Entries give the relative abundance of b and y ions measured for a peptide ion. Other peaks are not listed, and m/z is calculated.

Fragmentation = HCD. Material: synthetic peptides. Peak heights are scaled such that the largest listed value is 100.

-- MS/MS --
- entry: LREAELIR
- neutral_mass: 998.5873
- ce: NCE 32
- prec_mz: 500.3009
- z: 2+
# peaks
    mz 175.119 abund 100 "y1+"
    mz 270.192 abund 12 "b2+"
    mz 288.203 abund 9 "y2+"
    mz 300.161 abund 3 "b5++"
    mz 356.703 abund 4 "b6++"
    mz 399.235 abund 7 "b3+"
    mz 401.287 abund 28 "y3+"
    mz 413.245 abund 1 "b7++"
    mz 443.759 abund 14 "y7++"
    mz 470.272 abund 5 "b4+"
    mz 530.330 abund 9 "y4+"
    mz 599.315 abund 49 "b5+"
    mz 601.367 abund 25 "y5+"
    mz 712.399 abund 65 "b6+"
    mz 730.409 abund 56 "y6+"
    mz 825.483 abund 30 "b7+"

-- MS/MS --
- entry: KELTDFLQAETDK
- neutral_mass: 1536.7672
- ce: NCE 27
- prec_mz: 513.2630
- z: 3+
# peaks
    mz 147.113 abund 4 "y1+"
    mz 258.145 abund 1 "b2+"
    mz 262.140 abund 5 "y2+"
    mz 282.137 abund 2 "y5++"
    mz 346.167 abund 5 "y6++"
    mz 363.187 abund 14 "y3+"
    mz 367.690 abund 2 "b6++"
    mz 371.229 abund 4 "b3+"
    mz 402.709 abund 5 "y7++"
    mz 424.232 abund 4 "b7++"
    mz 472.277 abund 2 "b4+"
    mz 476.243 abund 1 "y8++"
    mz 488.261 abund 1 "b8++"
    mz 492.230 abund 15 "y4+"
    mz 523.779 abund 1 "b9++"
    mz 563.267 abund 69 "y5+"
    mz 587.304 abund 35 "b5+"
    mz 588.301 abund 9 "b10++"
    mz 691.326 abund 65 "y6+"
    mz 734.372 abund 100 "b6+"
    mz 804.410 abund 9 "y7+"
    mz 847.456 abund 23 "b7+"
    mz 951.478 abund 1 "y8+"
    mz 975.515 abund 3 "b8+"

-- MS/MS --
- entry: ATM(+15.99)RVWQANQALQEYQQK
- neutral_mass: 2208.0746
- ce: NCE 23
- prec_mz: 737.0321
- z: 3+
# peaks
    mz 147.113 abund 11 "y1+"
    mz 173.092 abund 3 "b2+"
    mz 275.171 abund 14 "y2+"
    mz 381.192 abund 5 "b6++"
    mz 403.230 abund 14 "y3+"
    mz 412.201 abund 10 "y6++"
    mz 445.221 abund 21 "b7++"
    mz 468.743 abund 14 "y7++"
    mz 476.229 abund 5 "b4+"
    mz 480.740 abund 21 "b8++"
    mz 504.261 abund 4 "y8++"
    mz 537.761 abund 28 "b9++"
    mz 566.293 abund 36 "y4+"
    mz 568.291 abund 8 "y9++"
    mz 575.297 abund 19 "b5+"
    mz 601.790 abund 87 "b10++"
    mz 625.312 abund 7 "y10++"
    mz 637.309 abund 100 "b11++"
    mz 660.831 abund 5 "y11++"
    mz 693.851 abund 23 "b12++"
    mz 695.336 abund 57 "y5+"
    mz 724.860 abund 4 "y12++"
    mz 757.880 abund 9 "b13++"
    mz 761.376 abund 29 "b6+"
    mz 817.900 abund 6 "y13++"
    mz 822.402 abund 15 "b14++"
    mz 823.394 abund 98 "y6+"
    mz 889.435 abund 35 "b7+"
    mz 903.933 abund 4 "b15++"
    mz 936.479 abund 89 "y7+"
    mz 960.472 abund 27 "b8+"
    mz 967.963 abund 2 "b16++"
    mz 1007.516 abund 63 "y8+"
    mz 1019.002 abund 4 "y16++"
    mz 1031.992 abund 3 "b17++"
    mz 1074.515 abund 19 "b9+"
    mz 1135.574 abund 14 "y9+"
    mz 1202.573 abund 9 "b10+"
    mz 1249.617 abund 11 "y10+"
    mz 1273.611 abund 13 "b11+"
    mz 1320.654 abund 8 "y11+"
    mz 1386.695 abund 8 "b12+"

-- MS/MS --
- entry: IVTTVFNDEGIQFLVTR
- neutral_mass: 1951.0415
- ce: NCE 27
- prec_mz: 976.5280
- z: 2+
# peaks
    mz 175.119 abund 7 "y1+"
    mz 314.207 abund 12 "b3+"
    mz 375.235 abund 19 "y3+"
    mz 415.255 abund 13 "b4+"
    mz 635.388 abund 14 "y5+"
    mz 763.446 abund 14 "y6+"
    mz 870.452 abund 10 "y15++"
    mz 933.552 abund 19 "y8+"
    mz 1062.594 abund 9 "y9+"
    mz 1177.621 abund 21 "y10+"
    mz 1291.664 abund 38 "y11+"
    mz 1438.733 abund 100 "y12+"
    mz 1739.896 abund 12 "y15+"

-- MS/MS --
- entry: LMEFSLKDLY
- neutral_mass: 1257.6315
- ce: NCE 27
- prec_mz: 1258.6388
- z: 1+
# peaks
    mz 245.132 abund 6 "b2+"
    mz 374.174 abund 14 "b3+"
    mz 521.243 abund 6 "b4+"
    mz 538.287 abund 43 "y4+"
    mz 608.275 abund 15 "b5+"
    mz 651.371 abund 17 "y5+"
    mz 721.359 abund 17 "b6+"
    mz 738.403 abund 16 "y6+"
    mz 849.454 abund 13 "b7+"
    mz 885.472 abund 13 "y7+"
    mz 964.481 abund 100 "b8+"
    mz 1014.514 abund 8 "y8+"
    mz 1077.565 abund 91 "b9+"
    mz 1145.555 abund 2 "y9+"

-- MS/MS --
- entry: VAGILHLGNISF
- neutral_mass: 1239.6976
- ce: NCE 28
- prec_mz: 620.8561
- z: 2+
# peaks
    mz 166.086 abund 48 "y1+"
    mz 171.113 abund 30 "b2+"
    mz 228.134 abund 13 "b3+"
    mz 253.118 abund 100 "y2+"
    mz 341.218 abund 8 "b4+"
    mz 366.202 abund 3 "y3+"
    mz 438.259 abund 14 "b9++"
    mz 454.302 abund 2 "b5+"
    mz 494.801 abund 11 "b10++"
    mz 507.293 abund 2 "y9++"
    mz 535.803 abund 1 "y10++"
    mz 538.317 abund 16 "b11++"
    mz 571.322 abund 3 "y11++"
    mz 591.361 abund 8 "b6+"
    mz 650.351 abund 2 "y6+"
    mz 704.445 abund 10 "b7+"
    mz 761.467 abund 5 "b8+"
    mz 787.410 abund 7 "y7+"
    mz 875.510 abund 49 "b9+"
    mz 900.494 abund 16 "y8+"
    mz 988.594 abund 64 "b10+"
    mz 1013.578 abund 2 "y9+"
    mz 1070.599 abund 33 "y10+"
    mz 1075.626 abund 15 "b11+"
    mz 1141.636 abund 11 "y11+"

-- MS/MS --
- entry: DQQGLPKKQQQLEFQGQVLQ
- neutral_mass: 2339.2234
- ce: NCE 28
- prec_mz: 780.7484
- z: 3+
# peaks
    mz 147.076 abund 100 "y1+"
    mz 244.093 abund 30 "b2+"
    mz 260.160 abund 43 "y2+"
    mz 372.151 abund 7 "b3+"
    mz 429.173 abund 27 "b4+"
    mz 542.257 abund 27 "b5+"
    mz 696.883 abund 9 "b12++"
    mz 761.405 abund 16 "b13++"
    mz 834.939 abund 14 "b14++"
    mz 898.968 abund 29 "b15++"
    mz 927.479 abund 18 "b16++"
    mz 991.508 abund 77 "b17++"
    mz 1041.042 abund 44 "b18++"
    mz 1097.584 abund 44 "b19++"

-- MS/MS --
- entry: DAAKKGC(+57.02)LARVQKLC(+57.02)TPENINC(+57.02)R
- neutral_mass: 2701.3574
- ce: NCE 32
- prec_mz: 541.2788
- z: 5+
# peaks
    mz 168.078 abund 1 "y2++"
    mz 175.119 abund 9 "y1+"
    mz 187.071 abund 14 "b2+"
    mz 225.100 abund 3 "y3++"
    mz 258.108 abund 3 "b3+"
    mz 281.642 abund 5 "y4++"
    mz 282.150 abund 2 "b8+++"
    mz 335.150 abund 24 "y2+"
    mz 338.663 abund 1 "y5++"
    mz 357.862 abund 1 "b10+++"
    mz 386.203 abund 1 "b4+"
    mz 422.721 abund 1 "b8++"
    mz 433.571 abund 1 "b12+++"
    mz 449.193 abund 100 "y3+"
    mz 451.711 abund 9 "y7++"
    mz 458.239 abund 1 "b9++"
    mz 476.270 abund 3 "b13+++"
    mz 513.964 abund 2 "b14+++"
    mz 514.298 abund 4 "b5+"
    mz 536.290 abund 6 "b10++"
    mz 562.277 abund 19 "y4+"
    mz 567.308 abund 3 "b15+++"
    mz 571.320 abund 3 "b6+"
    mz 585.824 abund 1 "b11++"
    mz 600.991 abund 9 "b16+++"
    mz 620.317 abund 1 "y15+++"
    mz 633.341 abund 2 "b17+++"
    mz 649.854 abund 5 "b12++"
    mz 676.320 abund 29 "y5+"
    mz 713.901 abund 2 "b13++"
    mz 714.370 abund 15 "b19+++"
    mz 770.443 abund 2 "b14++"
    mz 773.061 abund 1 "y19+++"
    mz 805.362 abund 4 "y6+"
    mz 850.458 abund 1 "b15++"
    mz 900.982 abund 3 "b16++"
    mz 902.415 abund 3 "y7+"

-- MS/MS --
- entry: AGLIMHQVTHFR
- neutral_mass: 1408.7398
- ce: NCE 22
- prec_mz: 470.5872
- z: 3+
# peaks
    mz 129.066 abund 8 "b2+"
    mz 175.119 abund 2 "y1+"
    mz 230.127 abund 2 "y3++"
    mz 242.150 abund 23 "b3+"
    mz 280.651 abund 2 "y4++"
    mz 322.187 abund 3 "y2+"
    mz 330.185 abund 1 "y5++"
    mz 355.234 abund 6 "b4+"
    mz 376.200 abund 1 "b7++"
    mz 394.214 abund 2 "y6++"
    mz 425.734 abund 1 "b8++"
    mz 459.246 abund 9 "y3+"
    mz 462.744 abund 36 "y7++"
    mz 476.258 abund 2 "b9++"
    mz 486.274 abund 1 "b5+"
    mz 528.264 abund 84 "y8++"
    mz 544.787 abund 1 "b10++"
    mz 560.294 abund 12 "y4+"
    mz 584.806 abund 100 "y9++"
    mz 623.333 abund 2 "b6+"
    mz 641.348 abund 37 "y10++"
    mz 659.362 abund 5 "y5+"
    mz 669.859 abund 63 "y11++"
    mz 751.392 abund 2 "b7+"
    mz 787.421 abund 8 "y6+"
    mz 850.460 abund 1 "b8+"
    mz 924.480 abund 2 "y7+"

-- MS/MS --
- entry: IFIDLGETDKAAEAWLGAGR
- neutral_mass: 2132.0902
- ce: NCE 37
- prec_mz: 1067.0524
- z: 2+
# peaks
    mz 175.119 abund 17 "y1+"
    mz 232.140 abund 7 "y2+"
    mz 261.160 abund 100 "b2+"
    mz 303.178 abund 5 "y3+"
    mz 360.199 abund 36 "y4+"
    mz 374.244 abund 6 "b3+"
    mz 473.283 abund 24 "y5+"
    mz 489.271 abund 27 "b4+"
    mz 659.362 abund 23 "y6+"
    mz 673.347 abund 3 "y13++"
    mz 730.399 abund 44 "y7+"
    mz 766.379 abund 7 "y15++"
    mz 822.921 abund 6 "y16++"
    mz 859.442 abund 22 "y8+"
    mz 880.434 abund 7 "y17++"
    mz 930.479 abund 49 "y9+"
    mz 1001.516 abund 61 "y10+"
    mz 1129.611 abund 50 "y11+"
    mz 1203.626 abund 3 "b11+"
    mz 1244.638 abund 27 "y12+"
    mz 1345.686 abund 28 "y13+"
    mz 1474.729 abund 11 "y14+"
    mz 1474.742 abund 11 "b14+"
    mz 1531.750 abund 44 "y15+"
    mz 1644.834 abund 10 "y16+"
    mz 1759.861 abund 12 "y17+"
    mz 1872.945 abund 4 "y18+"